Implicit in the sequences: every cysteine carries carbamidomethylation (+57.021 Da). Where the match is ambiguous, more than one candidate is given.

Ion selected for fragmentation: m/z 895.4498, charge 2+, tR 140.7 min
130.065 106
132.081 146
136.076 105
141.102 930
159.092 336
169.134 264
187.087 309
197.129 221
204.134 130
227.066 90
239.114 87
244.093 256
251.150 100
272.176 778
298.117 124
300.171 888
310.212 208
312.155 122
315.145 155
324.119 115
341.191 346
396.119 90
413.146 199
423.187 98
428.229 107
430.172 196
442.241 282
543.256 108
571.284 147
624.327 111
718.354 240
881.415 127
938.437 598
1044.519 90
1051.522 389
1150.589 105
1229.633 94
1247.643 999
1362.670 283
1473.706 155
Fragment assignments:
204.134: y2
341.191: y3
442.241: y4
571.284: y5
718.354: y6
881.415: y7
938.437: y8
1051.522: y9
1150.589: y10
1247.643: y11
624.327: y11++
1362.670: y12
300.171: b2
428.229: b3
543.256: b4
1229.633: y11-H2O
1473.706: y13-NH3
272.176: a2
169.134: int PV-CO
197.129: int PV
239.114: int TH
244.093: int QD
310.212: int PVL
312.155: int DPV
315.145: int WQ
430.172: int WQD
136.076: Y immonium
159.092: W immonium
Best hit: LWQDPVLGYFETHGK
Match confidence: 99%
PTMs: none
Elemental formula: C85H120N20O23
Error: +0.9 ppm
Matched intensity: 77%
Backbone bonds with an ion: 12 of 14
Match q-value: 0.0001
Observed mass: 1788.885 Da

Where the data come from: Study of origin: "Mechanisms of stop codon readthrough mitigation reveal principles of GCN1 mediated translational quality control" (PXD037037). The study covers Caenorhabditis elegans and Homo sapiens. The digesting enzyme was trypsin. Fragmentation by HCD; spectra measured on Q Exactive HF.